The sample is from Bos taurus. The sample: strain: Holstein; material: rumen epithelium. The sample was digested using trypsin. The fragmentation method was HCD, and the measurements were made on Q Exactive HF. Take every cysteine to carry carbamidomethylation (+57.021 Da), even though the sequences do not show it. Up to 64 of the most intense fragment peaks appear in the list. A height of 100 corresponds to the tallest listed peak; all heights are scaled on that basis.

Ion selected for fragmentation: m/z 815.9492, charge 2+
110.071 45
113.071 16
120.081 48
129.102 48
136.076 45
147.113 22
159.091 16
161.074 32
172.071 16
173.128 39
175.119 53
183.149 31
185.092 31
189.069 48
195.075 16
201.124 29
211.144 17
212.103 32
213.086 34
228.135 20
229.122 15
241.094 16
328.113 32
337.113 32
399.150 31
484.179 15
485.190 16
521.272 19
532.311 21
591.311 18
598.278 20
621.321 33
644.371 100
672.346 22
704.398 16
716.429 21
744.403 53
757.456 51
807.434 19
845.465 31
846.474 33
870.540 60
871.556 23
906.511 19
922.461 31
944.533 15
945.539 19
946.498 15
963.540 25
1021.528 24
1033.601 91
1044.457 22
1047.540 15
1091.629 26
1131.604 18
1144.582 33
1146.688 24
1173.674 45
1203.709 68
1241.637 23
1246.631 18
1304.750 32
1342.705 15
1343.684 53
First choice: DPNTGLYLLPLTSAR
Assignment confidence: firm
Precursor error: +6.9 ppm
Matched intensity: 33%
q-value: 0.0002
Protein's organism: Bos taurus
Order not shown by the fragments: D1-P2, P10-A14
What each peak is: 136.076 is imm(Y), 175.119 is y1, 185.092 is a2, 195.075 is b2-18, 213.086 is b2, 598.278 is b6, 644.371 is y6, 757.456 is y7, 807.434 is precursor-17^2, 870.540 is y8, 1033.601 is y9, 1146.688 is y10, 1203.709 is y11, 1304.750 is y12